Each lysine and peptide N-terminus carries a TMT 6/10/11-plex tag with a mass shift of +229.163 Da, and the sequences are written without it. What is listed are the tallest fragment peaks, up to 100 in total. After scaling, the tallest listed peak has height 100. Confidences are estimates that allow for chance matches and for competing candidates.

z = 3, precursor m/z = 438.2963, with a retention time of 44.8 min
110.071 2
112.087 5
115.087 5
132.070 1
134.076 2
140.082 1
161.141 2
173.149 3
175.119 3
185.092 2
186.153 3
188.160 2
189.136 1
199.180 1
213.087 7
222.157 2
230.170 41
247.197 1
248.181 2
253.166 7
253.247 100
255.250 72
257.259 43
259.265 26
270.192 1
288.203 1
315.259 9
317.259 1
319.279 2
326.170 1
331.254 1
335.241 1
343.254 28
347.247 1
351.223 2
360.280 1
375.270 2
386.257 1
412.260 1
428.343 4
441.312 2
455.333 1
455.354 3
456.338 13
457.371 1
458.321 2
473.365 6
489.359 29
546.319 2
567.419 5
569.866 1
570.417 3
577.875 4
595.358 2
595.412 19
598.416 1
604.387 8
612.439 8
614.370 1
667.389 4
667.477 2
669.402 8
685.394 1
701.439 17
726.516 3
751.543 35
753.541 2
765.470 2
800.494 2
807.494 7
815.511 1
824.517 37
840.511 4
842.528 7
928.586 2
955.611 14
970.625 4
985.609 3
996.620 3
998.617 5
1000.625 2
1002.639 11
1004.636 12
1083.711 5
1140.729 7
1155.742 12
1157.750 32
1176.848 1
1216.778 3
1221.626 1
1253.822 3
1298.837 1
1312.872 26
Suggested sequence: LIRPDLK - confident
PTMs: only the fixed ones | Calculated monoisotopic mass: 1311.8644 Da | Cleavages seen: 5 of 6 | From protein: Asparagine synthetase [glutamine-hydrolyzing] (KIW84_052709, A0A9D5ACB3) | Protein's organism: Pisum sativum | Neutral mass: 1311.867 Da | Order not fixed by the main ion series: L6-K7
Fragment ions: 112.087 is imm. R-17 | 230.170 is cleaved tag | 315.259 is a1 | 326.170 is internal PDL | 343.254 is b1 | 351.223 is y4(2+) | 428.343 is a2 | 456.338 is b2 | 489.359 is y2 | 595.412 is b3-17 | 604.387 is y3 | 612.439 is b3 | 701.439 is y4 | 807.494 is b5-17 | 824.517 is b5 | 840.511 is y5-17 | 970.625 is y6 | 1312.872 is precursor

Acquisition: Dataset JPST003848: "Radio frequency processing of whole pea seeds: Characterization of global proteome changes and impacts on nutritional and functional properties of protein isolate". The sample was sourced from Lathyrus oleraceus subsp. oleraceus. Recorded for this sample: material: seed protein isolate. Enzymatic digestion was performed using trypsin. Measured on Q Exactive.